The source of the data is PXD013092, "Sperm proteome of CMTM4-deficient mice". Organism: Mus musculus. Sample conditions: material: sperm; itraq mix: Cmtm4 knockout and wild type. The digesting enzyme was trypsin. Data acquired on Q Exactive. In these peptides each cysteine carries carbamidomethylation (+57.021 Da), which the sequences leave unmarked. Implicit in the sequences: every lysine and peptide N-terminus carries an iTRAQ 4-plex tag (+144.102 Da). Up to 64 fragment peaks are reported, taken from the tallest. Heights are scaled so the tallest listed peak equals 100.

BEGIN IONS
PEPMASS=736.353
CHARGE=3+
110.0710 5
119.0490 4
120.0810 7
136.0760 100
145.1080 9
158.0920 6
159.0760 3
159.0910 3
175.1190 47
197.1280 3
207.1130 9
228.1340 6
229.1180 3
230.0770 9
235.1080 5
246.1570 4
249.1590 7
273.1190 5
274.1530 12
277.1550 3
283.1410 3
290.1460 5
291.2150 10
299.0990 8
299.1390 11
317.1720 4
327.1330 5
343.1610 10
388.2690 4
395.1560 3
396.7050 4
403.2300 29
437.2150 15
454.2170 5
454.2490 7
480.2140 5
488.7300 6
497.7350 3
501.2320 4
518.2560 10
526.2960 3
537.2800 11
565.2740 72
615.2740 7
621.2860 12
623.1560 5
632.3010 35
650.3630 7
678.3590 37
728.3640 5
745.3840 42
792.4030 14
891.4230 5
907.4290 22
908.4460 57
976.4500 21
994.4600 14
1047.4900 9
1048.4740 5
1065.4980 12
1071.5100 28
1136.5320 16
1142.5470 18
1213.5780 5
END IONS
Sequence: EYQLNDSAAYYLNDLDR (secure, 99%)
Explained intensity: 88%; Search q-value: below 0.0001; Measured neutral mass: 2206.037 Da
Ion assignments: 136.0760 (Y immonium), 145.1080 (cleaved tag), 158.0920 (y(1)-NH3), 159.0760 (internal SA), 175.1190 (y(1)), 207.1130 (internal AY-CO), 228.1340 (internal LN), 229.1180 (internal DL), 230.0770 (internal ND), 235.1080 (internal AY), 246.1570 (a(1)), 249.1590 (internal YL-CO), 273.1190 (y(2)-NH3), 274.1530 (b(1)), 277.1550 (internal YL), 290.1460 (y(2)), 299.1390 (internal YY-CO), 327.1330 (internal YY), 343.1610 (internal LND), 403.2300 (y(3)), 437.2150 (b(2)), 501.2320 (y(4)-NH3), 518.2560 (y(4)), 537.2800 (a(3)), 565.2740 (b(3)), 615.2740 (y(5)-NH3), 632.3010 (y(5)), 650.3630 (a(4)), 678.3590 (b(4)), 728.3640 (y(6)-NH3), 745.3840 (y(6)), 792.4030 (b(5)), 891.4230 (y(7)-NH3), 907.4290 (b(6)), 908.4460 (y(7)), 976.4500 (b(7)-H2O), 994.4600 (b(7)), 1047.4900 (b(8)-H2O), 1048.4740 (b(8)-NH3), 1065.4980 (b(8)), 1071.5100 (y(8)), 1136.5320 (b(9)), 1142.5470 (y(9)), 1213.5780 (y(10))